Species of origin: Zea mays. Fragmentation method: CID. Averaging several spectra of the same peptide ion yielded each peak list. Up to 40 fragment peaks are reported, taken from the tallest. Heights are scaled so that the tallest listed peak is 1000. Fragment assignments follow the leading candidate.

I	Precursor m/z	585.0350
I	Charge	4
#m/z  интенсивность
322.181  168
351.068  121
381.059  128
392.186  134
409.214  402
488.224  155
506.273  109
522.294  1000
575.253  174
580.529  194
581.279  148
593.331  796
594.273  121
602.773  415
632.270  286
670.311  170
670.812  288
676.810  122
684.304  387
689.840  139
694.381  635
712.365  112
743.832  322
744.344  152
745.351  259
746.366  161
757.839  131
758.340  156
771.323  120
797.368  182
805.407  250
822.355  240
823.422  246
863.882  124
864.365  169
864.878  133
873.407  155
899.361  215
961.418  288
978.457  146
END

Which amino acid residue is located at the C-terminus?
Arginine (R).

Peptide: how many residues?
The peptide has 21 residues.

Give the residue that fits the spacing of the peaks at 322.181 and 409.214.
The spacing of 87.033 matches serine (S), whose residue mass is 87.032.

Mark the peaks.
y2 +FR at 322.181, y3 +S at 409.214, y4 +L at 522.294, y5 +A at 593.331, y6 +T at 694.381, y7 +E at 823.422, b5 at 488.224, b6 +S at 575.253, b7 +G at 632.270, b8 +L at 745.351, b10 +SE at 961.418, b12^2+ +KD at 602.773, b13^2+ +Y at 684.304, b14^2+ +F at 757.839, b15^2+ +E at 822.355, y3-NH3 at 392.186, y7-H2O at 805.407, y12-H2O^2+ at 744.344, y15-NH3^2+ at 873.407, b16-H2O^2+ at 863.882, b16-NH3^2+ at 864.365, precursor-H2O^4+ at 580.529, b8 M+1 at 746.366, b14^2+ M+1 at 758.340, b16-NH3^2+ M+1 at 864.878

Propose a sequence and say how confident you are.
1. KAGAC[+57.0215]SGLSEKDYFETALSFR, 99%

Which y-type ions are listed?
y2, y3, y4, y5, y6 and y7.

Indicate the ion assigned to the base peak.
The signal at m/z 522.294 is annotated y4: the last 4 residues (LSFR), charge 1+.

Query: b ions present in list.
b5, b6, b7, b8, b10, b12, b13, b14 and b15.

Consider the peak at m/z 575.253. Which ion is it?
mz=575.253; ion=b6; description=the first 6 residues (KAGACS), charge 1+